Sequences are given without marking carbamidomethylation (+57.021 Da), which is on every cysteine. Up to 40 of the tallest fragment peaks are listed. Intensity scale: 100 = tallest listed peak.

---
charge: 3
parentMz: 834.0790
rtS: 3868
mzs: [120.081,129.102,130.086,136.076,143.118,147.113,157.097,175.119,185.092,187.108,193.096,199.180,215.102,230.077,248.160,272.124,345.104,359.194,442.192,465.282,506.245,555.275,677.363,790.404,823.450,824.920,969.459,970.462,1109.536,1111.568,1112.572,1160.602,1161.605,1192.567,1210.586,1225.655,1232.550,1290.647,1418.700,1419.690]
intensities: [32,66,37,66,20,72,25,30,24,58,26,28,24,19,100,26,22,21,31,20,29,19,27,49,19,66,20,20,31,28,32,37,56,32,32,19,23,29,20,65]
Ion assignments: none
Peptide call: unassigned
Observed mass: 2499.215 Da

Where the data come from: Sample conditions: organism: Metallosphaera javensis; material: whole cells; treatment: none (host monoculture). The proteins underwent trypsin digestion. Instrument = Orbitrap Exploris 480; fragmentation = HCD.